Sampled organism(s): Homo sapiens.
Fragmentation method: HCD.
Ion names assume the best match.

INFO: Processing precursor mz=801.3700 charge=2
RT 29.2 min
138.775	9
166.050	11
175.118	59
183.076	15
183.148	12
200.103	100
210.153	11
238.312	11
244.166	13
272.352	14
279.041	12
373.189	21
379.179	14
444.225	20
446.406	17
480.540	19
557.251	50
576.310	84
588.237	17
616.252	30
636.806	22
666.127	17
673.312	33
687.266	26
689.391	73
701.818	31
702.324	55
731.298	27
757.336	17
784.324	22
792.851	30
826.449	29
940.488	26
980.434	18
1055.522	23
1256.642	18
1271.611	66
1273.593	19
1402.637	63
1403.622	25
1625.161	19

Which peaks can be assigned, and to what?
175.118 is y1 +R | 576.310 is y5 | 689.391 is y6 +L | 826.449 is y7 +H | 940.488 is y8 +N | 1055.522 is y9 +D | 1271.611 is y11 +SE | 1402.637 is y12 +M | 701.818 is y12^2+ | 200.103 is b2 +AQ | 757.336 is y13-NH3^2+ | 183.076 is b2-NH3 | 792.851 is prec-NH3^2+

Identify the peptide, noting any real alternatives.
AQMSEDNHLSNTVR (very strong, 99%)

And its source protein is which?
Presenilin-1 (PSEN1, P49768), residues 14 to 27.

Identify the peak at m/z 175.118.
The peak at m/z 175.118 belongs to y1, i.e. the last residue (R), charge 1+.

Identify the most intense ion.
The identity of the m/z 200.103 peak is b2: the first 2 residues (AQ), charge 1+.

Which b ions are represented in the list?
b2.